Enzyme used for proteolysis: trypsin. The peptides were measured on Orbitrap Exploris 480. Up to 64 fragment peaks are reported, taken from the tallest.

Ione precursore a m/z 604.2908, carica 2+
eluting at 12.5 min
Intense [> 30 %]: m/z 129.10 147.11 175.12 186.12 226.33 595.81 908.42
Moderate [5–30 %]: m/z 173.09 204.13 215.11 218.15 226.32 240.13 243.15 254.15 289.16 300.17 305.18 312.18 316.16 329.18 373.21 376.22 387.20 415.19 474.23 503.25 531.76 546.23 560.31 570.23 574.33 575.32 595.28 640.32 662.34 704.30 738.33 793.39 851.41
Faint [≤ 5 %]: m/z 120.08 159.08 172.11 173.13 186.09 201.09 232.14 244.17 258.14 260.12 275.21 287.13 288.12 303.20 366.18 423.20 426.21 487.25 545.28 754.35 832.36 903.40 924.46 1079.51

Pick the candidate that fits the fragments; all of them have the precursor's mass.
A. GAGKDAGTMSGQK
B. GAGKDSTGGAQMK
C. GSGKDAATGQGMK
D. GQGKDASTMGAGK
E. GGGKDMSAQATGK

Answer: E
Count of matched b and y ions: 3 for A, 3 for B, 1 for C, 3 for D and 14 for E.

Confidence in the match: near certain
Matched peaks: 129.10 y1-H2O | 147.11 y1 | 186.12 y2-H2O | 204.13 y2 | 243.15 internal GGK | 287.13 internal SAQ | 300.17 b4 | 305.18 y3 | 376.22 y4 | 387.20 a5 | 415.19 b5 | 487.25 y5-NH3 | 546.23 b6 | 575.32 y6 | 595.28 parent-H2O++ | 662.34 y7 | 704.30 b8 | 793.39 y8 | 832.36 b9 | 903.40 b10 | 908.42 y9